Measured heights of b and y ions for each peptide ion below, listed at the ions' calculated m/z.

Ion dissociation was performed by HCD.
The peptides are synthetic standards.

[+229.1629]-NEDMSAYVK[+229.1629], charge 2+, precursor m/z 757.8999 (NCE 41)
344.213	30	b1
376.276	53	y1
473.256	21	b2
475.344	22	y2
588.283	100	b3
638.407	16	y3
709.445	9	y4
719.323	22	b4
796.477	9	y5
806.355	46	b5
877.392	33	b6
927.517	9	y6
1040.456	16	b7
1042.544	3	y7
1139.524	3	b8

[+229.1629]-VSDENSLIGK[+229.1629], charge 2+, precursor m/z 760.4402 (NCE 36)
329.239	48	b1
376.276	27	y1
416.271	13	b2
433.297	100	y2
531.298	81	b3
546.381	50	y3
659.465	22	y4
660.340	30	b4
746.497	21	y5
774.383	28	b5
860.540	20	y6
861.415	43	b6
974.499	53	b7
989.583	34	y7
1087.583	37	b8
1104.610	9	y8
1144.605	10	b9
1191.642	44	y9

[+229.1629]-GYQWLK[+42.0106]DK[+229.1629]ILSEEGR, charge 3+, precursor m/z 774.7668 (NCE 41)
175.119	47	y1
181.095	4	y3^2
232.140	100	y2
287.192	42	b1
361.183	44	y3
450.255	46	b2
490.226	9	y4
577.258	22	y5
578.314	89	b3
580.845	43	y8^2
638.359	4	y9^2
690.342	21	y6
723.412	7	y10^2
760.437	19	b8^2
764.393	39	b4
779.954	3	y11^2
803.426	12	y7
816.979	6	b9^2
872.993	5	y12^2
873.521	8	b10^2
877.477	20	b5
917.037	2	b11^2
1047.583	11	b6
1074.591	6	b14^2
1160.684	6	y8
1162.609	20	b7
1275.711	4	y9
1445.816	3	y10
1558.900	3	y11

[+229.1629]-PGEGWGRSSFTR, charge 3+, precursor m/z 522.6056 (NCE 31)
175.119	77	y1
276.167	5	y2
299.153	2	y5^2
377.204	2	y6^2
384.244	9	b2
405.714	4	y7^2
423.235	10	y3
485.259	25	b7^2
498.754	2	y8^2
510.267	20	y4
513.287	73	b3
527.265	100	y9^2
528.775	3	b8^2
570.308	55	b4
572.291	19	b9^2
591.786	2	y10^2
597.299	54	y5
620.297	9	y11^2
645.825	49	b10^2
696.349	86	b11^2
756.388	18	b5
813.409	11	b6